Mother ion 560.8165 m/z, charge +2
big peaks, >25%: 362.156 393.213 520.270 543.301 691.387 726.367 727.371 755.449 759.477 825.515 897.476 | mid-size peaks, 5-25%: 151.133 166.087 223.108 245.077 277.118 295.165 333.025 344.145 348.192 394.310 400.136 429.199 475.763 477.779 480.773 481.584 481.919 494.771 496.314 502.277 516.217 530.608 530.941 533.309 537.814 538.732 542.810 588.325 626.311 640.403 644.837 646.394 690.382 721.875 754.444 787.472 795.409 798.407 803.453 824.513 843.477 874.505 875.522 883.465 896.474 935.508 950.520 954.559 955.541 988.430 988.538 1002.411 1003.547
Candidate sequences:
1. GLFSKILDEV (confidence 99%)
Formula: C52H85N11O16
Monoisotopic mass: 1119.6176 Da
Precursor error: +0.8 ppm
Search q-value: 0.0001
Source protein: DENN domain-containing protein 2D (DENND2D, Q9H6A0)
Residues: 164-173
Protein's organism: Homo sapiens
Neutral mass: 1119.618 Da
Annotation: 344.145 -> y3-H2O; 348.192 -> int. LFS; 362.156 -> y3; 475.763 -> y8++; 502.277 -> b9++; 533.309 -> b5; 588.325 -> y5; 646.394 -> b6; 759.477 -> b7; 803.453 -> y7; 874.505 -> b8; 950.520 -> y8; 1003.547 -> b9
Apparently also in the isolation window: AELDPSIAVGF, charge 2, m/z 559.79; its peaks: 166.087 -> y1; 223.108 -> y2; 393.213 -> y4; 429.199 -> b4; 690.382 -> y7; 726.367 -> b7; 896.474 -> b9

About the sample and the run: The sample under study is from Homo sapiens. The sample: material: CD34-enriched hematopoietic progenitor cells from mobilized blood; clinical group: benign (no hematological malignancy); extract: HLA class I peptides (W6/32 immunoaffinity); method: nano-LC-MS/MS, Orbitrap Fusion Lumos, CID, positive. Protease: none. The peptide ions were fragmented by CID.